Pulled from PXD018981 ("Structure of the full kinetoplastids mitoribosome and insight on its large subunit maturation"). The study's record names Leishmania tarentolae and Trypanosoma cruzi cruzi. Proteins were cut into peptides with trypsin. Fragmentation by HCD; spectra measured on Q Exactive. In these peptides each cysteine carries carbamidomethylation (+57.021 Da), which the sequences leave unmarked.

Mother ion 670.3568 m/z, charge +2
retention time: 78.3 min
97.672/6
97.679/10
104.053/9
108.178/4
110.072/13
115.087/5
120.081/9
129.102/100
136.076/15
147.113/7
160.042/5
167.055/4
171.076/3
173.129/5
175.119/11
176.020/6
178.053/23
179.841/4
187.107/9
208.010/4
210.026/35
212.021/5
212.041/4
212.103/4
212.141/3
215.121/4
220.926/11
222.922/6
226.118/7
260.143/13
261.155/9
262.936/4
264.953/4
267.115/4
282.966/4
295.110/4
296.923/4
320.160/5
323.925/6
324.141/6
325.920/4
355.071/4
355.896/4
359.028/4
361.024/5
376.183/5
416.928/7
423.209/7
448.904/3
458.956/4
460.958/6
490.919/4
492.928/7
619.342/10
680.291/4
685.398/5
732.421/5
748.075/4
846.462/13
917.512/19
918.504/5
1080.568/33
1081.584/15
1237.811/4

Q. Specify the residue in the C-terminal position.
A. That is arginine (R).

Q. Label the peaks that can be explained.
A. {"175.119": "y1 +R", "619.342": "y5", "732.421": "y6 +L", "846.462": "y7 +N", "917.512": "y8 +A", "1080.568": "y9 +Y", "260.143": "b2 +MK", "423.209": "b3 +Y", "104.053": "M immonium", "136.076": "Y immonium"}

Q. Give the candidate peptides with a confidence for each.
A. MKYANLELTTR
Match confidence: secure

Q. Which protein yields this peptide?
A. Uncharacterized protein (LtaPh_3032700, A0A640KMK1, Leishmania tarentolae), residues 10 to 20.

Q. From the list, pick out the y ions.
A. y1, y5, y6, y7, y8 and y9.

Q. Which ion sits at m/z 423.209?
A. The ion at m/z 423.209 is b3, corresponding to the first 3 residues (MKY), charge 1+.